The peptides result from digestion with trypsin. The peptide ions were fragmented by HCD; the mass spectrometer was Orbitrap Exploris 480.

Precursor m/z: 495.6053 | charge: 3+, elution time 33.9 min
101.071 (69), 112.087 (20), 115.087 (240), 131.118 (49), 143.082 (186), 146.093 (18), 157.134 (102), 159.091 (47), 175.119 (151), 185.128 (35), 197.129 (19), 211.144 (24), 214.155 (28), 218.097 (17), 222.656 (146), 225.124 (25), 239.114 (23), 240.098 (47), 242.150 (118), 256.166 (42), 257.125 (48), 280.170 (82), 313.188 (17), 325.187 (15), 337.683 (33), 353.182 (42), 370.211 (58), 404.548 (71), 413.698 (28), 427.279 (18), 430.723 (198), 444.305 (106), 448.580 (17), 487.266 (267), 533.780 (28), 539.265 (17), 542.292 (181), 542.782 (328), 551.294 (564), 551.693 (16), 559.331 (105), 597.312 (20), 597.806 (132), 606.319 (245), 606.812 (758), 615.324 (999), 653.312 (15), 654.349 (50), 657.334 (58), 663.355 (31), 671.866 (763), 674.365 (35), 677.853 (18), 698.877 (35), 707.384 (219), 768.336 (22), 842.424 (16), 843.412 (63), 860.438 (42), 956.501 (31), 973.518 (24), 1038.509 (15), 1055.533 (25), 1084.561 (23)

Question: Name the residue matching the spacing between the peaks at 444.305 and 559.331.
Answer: A residue mass of 115.027, that of aspartate (D), matches the observed gap of 115.026.

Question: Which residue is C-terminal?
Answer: R, arginine.

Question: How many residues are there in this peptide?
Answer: Residues: 12.

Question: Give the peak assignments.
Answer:
y9^2+	615.324
y10^2+	671.866
y9-17^2+	606.812
y8^2+	551.294
y8-17^2+	542.782
y7^2+	487.266
y9-18^2+	606.319
a2	115.087
y11^2+	707.384
y6^2+	430.723
b2	143.082
y8-18^2+	542.292
y1	175.119
y3^2+	222.656
int. IQ	242.150
y3	444.305
y4	559.331
int. AI-28	157.134
y4^2+	280.170
immonium Q	101.071
y6-17	843.412
y5-17	657.334
int. IQQ	370.211
int. QQ	257.125
immonium W	159.091
y6	860.438
b3	256.166
int. AI	185.128
y5	674.365
y11-17^2+	698.877
y5^2+	337.683
y10-17^2+	663.355
y7-17	956.501
int. IQ-28	214.155
y7	973.518
y8-17	1084.561
immonium R-17	112.087
y3-17	427.279
int. AIQ	313.188
y6-18	842.424

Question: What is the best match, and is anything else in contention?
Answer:
#1 AAIQQLWDDIRR (prob. 0.99)

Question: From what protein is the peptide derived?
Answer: Methyl-coenzyme M reductase subunit alpha (mcrA, Q6LWZ5, Methanococcus maripaludis), residues 96 to 107.